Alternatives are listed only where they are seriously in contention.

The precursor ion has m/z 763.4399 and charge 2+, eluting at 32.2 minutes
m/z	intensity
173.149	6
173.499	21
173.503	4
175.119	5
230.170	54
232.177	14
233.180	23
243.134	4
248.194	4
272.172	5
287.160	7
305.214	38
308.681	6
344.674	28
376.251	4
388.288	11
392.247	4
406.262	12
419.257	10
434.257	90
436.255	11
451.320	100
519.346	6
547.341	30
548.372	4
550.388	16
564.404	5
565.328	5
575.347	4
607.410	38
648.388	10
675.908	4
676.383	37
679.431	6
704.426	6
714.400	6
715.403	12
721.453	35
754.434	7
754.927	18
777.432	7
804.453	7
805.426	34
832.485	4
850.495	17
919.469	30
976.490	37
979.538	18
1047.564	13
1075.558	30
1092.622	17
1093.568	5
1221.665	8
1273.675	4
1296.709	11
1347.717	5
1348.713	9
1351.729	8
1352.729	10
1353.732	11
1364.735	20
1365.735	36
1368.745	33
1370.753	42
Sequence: [TMTpro]-ELEENGVK[TMTpro], probability 0.99
Formula: C54[13C]14H114N12[15N]4O22 | Calculated mass: 1524.8645 Da | Error: +0.5 ppm | Cleavages seen: 7 of 7 | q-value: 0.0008 | Species: Rattus norvegicus | Measured neutral mass: 1524.865 Da | Residues whose order the peaks leave open: none
Labelled peaks:
173.149	6	unknown
173.499	21	unknown
173.503	4	unknown
175.119	5	unknown
230.170	54	unknown
232.177	14	unknown
233.180	23	unknown
243.134	4	internal LE
248.194	4	unknown
272.172	5	unknown
287.160	7	unknown
305.214	38	whole tag
308.681	6	unknown
344.674	28	unknown
376.251	4	unknown
388.288	11	unknown
392.247	4	unknown
406.262	12	a1
419.257	10	unknown
434.257	90	b1
436.255	11	unknown
451.320	100	y1
519.346	6	a2
547.341	30	b2
548.372	4	unknown
550.388	16	y2
564.404	5	unknown
565.328	5	unknown
575.347	4	unknown
607.410	38	y3
648.388	10	a3
675.908	4	unknown
676.383	37	b3
679.431	6	unknown
704.426	6	y4-NH3
714.400	6	unknown
715.403	12	unknown
721.453	35	y4
754.434	7	prec-H2O^2
754.927	18	prec-NH3^2
777.432	7	a4
804.453	7	unknown
805.426	34	b4
832.485	4	y5-H2O
850.495	17	y5
919.469	30	b5
976.490	37	b6
979.538	18	y6
1047.564	13	a7
1075.558	30	b7
1092.622	17	y7
1093.568	5	unknown
1221.665	8	unknown
1273.675	4	unknown
1296.709	11	unknown
1347.717	5	unknown
1348.713	9	unknown
1351.729	8	unknown
1352.729	10	unknown
1353.732	11	unknown
1364.735	20	unknown
1365.735	36	unknown
1368.745	33	unknown
1370.753	42	unknown

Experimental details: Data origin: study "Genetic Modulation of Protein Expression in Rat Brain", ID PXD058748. Taxonomy: Rattus norvegicus. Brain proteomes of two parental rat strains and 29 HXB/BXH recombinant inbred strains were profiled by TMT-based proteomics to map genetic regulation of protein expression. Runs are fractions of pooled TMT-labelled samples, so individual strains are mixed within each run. The peptides come from proteins digested with trypsin. Precursors were fragmented using HCD; instrument: Orbitrap Fusion.